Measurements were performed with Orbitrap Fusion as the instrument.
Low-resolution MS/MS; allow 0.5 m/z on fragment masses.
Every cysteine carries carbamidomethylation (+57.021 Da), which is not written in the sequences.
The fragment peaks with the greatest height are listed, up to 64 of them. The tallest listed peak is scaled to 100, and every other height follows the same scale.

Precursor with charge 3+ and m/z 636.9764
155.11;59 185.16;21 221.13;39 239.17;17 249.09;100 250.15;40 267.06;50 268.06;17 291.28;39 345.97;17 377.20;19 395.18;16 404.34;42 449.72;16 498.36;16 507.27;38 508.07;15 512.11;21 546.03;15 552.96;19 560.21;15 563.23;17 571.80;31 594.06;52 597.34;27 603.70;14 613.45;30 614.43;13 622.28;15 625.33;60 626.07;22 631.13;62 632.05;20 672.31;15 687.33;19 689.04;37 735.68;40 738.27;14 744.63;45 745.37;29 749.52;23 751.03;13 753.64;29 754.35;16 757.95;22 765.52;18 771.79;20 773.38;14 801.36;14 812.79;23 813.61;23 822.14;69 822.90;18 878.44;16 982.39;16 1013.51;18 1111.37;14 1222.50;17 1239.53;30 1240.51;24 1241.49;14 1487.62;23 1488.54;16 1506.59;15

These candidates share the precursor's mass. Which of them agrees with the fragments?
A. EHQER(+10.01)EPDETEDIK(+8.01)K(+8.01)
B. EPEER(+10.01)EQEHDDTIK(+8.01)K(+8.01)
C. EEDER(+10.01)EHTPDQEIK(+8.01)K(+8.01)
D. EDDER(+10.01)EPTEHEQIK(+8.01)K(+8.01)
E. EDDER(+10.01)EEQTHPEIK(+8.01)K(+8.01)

A, i.e. EHQER(+10.01)EPDETEDIK(+8.01)K(+8.01). Matches among the b and y ions: 13 for A, 5 for B, 8 for C, 9 for D and 9 for E.

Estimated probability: 99%
Ions assigned: 249.09 [b2-H2O] | 822.14 [y13++] | 155.11 [y1] | 594.06 [y14+++] | 267.06 [b2] | 404.34 [y3] | 291.28 [y2] | 507.27 [b8-H2O++ or b4-NH3] | 571.80 [b9-H2O++] | 753.64 [b12++] | 749.52 [y6] | 1487.62 [b12-H2O] | 757.95 [y12++] | 377.20 [b3-H2O] | 239.17 [a2] | 345.97 [b5++] | 1488.54 [b12-H2O isotope] | 449.72 [b7-H2O++] | 395.18 [b3] | 622.28 [b10-H2O++] | 546.03 [y9++] | 672.31 [b5-H2O]